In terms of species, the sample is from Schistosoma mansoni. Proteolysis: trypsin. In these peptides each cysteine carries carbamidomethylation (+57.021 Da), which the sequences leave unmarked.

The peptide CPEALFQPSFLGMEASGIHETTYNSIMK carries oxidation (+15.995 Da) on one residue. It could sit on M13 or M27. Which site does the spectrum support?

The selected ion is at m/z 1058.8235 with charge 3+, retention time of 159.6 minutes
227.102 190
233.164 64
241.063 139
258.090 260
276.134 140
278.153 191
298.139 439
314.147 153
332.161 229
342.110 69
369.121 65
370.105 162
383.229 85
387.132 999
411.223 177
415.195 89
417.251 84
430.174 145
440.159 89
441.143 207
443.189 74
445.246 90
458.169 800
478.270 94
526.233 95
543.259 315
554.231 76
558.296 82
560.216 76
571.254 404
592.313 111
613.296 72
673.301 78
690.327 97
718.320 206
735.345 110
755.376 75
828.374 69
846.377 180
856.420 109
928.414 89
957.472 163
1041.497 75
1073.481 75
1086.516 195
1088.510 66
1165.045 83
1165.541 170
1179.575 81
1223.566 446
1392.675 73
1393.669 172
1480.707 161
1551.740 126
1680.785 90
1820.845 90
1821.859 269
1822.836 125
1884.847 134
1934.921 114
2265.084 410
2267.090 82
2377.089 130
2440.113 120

The signal assigned to y_2 at 278.153, y_9 at 1086.516 and y_10 at 1223.566 is compatible with M13 and not with M27. With the modification at M13, the peptide reads CPEALFQPSFLGM(ox)EASGIHETTYNSIMK.

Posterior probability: 99%
Ion assignments: 387.132: b_3, 458.169: b_4, 1223.566: y_10, 298.139: PEA internal, 2265.084: y_21-CH4SO, 571.254: b_5, 543.259: a_5, 258.090: b_2, 332.161: PSF internal, 718.320: b_6, 1086.516: y_9, 278.153: y_2, 227.102: PE internal, 846.377: b_7, 411.223: PEAL internal, 1393.669: y_12, 1165.541: y_21^2+ 13C, 957.472: y_8, 1480.707: y_13, 314.147: PSF-H2O internal, 430.174: a_4, 276.134: FQ internal, 1884.847: y_17, 1551.740: y_14, 2440.113: y_22-NH3, 592.313: y_5, 856.420: y_7, 690.327: a_6, 478.270: y_4, 1680.785: y_15, 445.246: PSFL internal, 1820.845: y_17-CH4SO, 440.159: b_4-H2O, 1165.045: y_21^2+, 755.376: y_6, 828.374: b_7-H2O, 369.121: b_3-H2O